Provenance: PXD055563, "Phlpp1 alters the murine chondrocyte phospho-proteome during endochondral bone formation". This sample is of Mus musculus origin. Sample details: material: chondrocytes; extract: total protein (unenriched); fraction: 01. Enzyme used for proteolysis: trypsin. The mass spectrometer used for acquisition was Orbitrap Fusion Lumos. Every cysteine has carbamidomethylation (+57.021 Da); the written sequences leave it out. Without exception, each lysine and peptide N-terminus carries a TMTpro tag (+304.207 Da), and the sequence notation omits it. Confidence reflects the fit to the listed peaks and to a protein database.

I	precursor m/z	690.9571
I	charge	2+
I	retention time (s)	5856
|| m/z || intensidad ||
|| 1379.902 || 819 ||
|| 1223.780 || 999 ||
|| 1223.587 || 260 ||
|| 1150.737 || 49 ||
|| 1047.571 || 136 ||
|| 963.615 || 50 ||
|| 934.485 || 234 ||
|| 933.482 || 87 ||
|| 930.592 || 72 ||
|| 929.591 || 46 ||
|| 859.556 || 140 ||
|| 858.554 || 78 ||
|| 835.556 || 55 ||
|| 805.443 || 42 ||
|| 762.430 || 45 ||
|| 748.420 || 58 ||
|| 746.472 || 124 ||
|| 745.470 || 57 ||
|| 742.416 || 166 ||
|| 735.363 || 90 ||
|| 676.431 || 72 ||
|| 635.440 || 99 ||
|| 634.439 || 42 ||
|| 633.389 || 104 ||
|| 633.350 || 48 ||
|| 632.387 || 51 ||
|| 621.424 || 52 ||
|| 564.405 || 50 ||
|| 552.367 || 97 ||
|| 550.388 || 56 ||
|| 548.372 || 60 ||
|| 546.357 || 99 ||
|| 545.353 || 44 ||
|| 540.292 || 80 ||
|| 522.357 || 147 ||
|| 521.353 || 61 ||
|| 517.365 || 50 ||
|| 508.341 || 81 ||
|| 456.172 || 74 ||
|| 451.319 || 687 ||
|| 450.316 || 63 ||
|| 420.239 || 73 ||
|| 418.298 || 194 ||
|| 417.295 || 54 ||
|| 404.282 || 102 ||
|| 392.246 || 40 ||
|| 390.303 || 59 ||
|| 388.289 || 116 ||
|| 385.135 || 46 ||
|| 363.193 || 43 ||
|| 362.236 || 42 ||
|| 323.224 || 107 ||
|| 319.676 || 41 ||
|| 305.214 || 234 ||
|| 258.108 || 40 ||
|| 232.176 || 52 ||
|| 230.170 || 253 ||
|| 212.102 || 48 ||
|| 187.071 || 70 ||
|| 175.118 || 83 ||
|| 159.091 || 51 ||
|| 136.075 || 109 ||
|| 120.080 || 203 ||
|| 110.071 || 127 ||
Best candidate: LQSLLAK
Probability: 99%
Matched intensity: 26%
Bond coverage: 6 of 6
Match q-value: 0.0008
Source protein: Cytoplasmic dynein 1 light intermediate chain 1 (Dync1li1, Q8R1Q8)
Species: Mus musculus
Observed mass: 1379.900 Da
Residues the ladder does not order: none
Ion assignments: 305.214 whole tag, 390.303 a1, 418.298 b1, 451.319 y1, 522.357 y2, 546.357 b2, 633.389 b3, 635.440 y3, 746.472 b4, 835.556 y5, 859.556 b5, 930.592 b6, 963.615 y6